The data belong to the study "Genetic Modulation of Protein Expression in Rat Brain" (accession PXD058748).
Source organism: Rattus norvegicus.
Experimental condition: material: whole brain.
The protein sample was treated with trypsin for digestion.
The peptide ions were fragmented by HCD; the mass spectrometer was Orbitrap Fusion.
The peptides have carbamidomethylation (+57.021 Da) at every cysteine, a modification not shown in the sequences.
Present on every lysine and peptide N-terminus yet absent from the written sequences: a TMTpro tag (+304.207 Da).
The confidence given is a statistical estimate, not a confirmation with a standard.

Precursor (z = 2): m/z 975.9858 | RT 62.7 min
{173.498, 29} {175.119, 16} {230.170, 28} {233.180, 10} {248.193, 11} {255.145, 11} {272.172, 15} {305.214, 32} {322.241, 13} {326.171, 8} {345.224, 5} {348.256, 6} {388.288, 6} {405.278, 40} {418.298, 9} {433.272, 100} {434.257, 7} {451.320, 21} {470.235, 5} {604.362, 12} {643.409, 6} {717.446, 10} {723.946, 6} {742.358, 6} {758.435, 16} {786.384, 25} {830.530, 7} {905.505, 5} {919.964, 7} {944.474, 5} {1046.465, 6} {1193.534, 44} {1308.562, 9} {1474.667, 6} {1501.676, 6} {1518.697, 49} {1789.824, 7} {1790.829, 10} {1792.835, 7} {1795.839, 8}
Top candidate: QPLDFMEGNQNTPR
Confidence in the match: near certain, 99%
Chemical formula: C77[13C]7H132N22[15N]2O27S | Calculated monoisotopic mass: 1949.9590 Da | Precursor error: -1.0 ppm | Cleavages seen: 7 of 13 | Organism: Rattus norvegicus | Order not fixed by the main ion series: P2-L3, M6-E7, G8-T12
Explained peaks:
{173.498, 29} [?] {175.119, 16} [y1] {230.170, 28} [?] {233.180, 10} [?] {248.193, 11} [?] {255.145, 11} [y2-NH3] {272.172, 15} [y2] {305.214, 32} [tag ion] {322.241, 13} [?] {326.171, 8} [PLD internal] {345.224, 5} [?] {348.256, 6} [?] {388.288, 6} [?] {405.278, 40} [a1] {418.298, 9} [?] {433.272, 100} [b1] {434.257, 7} [?] {451.320, 21} [?] {470.235, 5} [y4-NH3] {604.362, 12} [?] {643.409, 6} [b3] {717.446, 10} [?] {723.946, 6} [?] {742.358, 6} [?] {758.435, 16} [b4] {786.384, 25} [y7] {830.530, 7} [?] {905.505, 5} [b5] {919.964, 7} [?] {944.474, 5} [?] {1046.465, 6} [y9] {1193.534, 44} [y10] {1308.562, 9} [y11] {1474.667, 6} [?] {1501.676, 6} [y13-NH3] {1518.697, 49} [y13] {1789.824, 7} [?] {1790.829, 10} [?] {1792.835, 7} [?] {1795.839, 8} [?]